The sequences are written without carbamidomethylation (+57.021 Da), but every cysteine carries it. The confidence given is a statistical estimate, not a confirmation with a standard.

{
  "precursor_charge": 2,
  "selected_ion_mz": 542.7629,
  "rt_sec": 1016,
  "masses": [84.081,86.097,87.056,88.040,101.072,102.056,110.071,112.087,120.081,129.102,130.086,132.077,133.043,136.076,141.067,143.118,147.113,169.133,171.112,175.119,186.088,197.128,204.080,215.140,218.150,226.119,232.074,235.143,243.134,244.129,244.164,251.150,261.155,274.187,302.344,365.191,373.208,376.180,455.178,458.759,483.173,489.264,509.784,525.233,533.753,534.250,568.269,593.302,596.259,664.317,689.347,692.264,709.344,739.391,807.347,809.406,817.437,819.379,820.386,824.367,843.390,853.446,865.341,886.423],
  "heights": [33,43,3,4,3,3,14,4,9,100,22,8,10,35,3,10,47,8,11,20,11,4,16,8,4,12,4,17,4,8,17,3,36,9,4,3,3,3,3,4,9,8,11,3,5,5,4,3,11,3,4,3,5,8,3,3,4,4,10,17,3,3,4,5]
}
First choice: CANHILDNK
Confidence: 99%
PTMs: only the fixed ones | Molecular formula: C44H73N15O15S | Theoretical neutral mass: 1083.5131 Da | Error: -1.7 ppm | Explained intensity: 59% | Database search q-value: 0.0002 | Stretches of unproven order: C1-A2, N3-H4
Marked peaks: 129.102: y1-H2O, 147.113: y1, 86.097: Imm-L/I, 261.155: y2, 84.081: Imm-K-NH3, 130.086: y1-NH3, 824.367: b7, 204.080: a2, 110.071: Imm-H, 596.259: b5, 133.043: a1, 483.173: b4, 489.264: y4, 244.129: y2-NH3, 534.250: prec-NH3^2, 709.344: b6, 533.753: prec-H2O^2, 88.040: Imm-D, 232.074: b2, 853.446: y7, 807.347: b7-NH3, 87.056: Imm-N, 365.191: NHI internal, 376.180: y3, 455.178: a4

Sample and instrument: Digest: trypsin.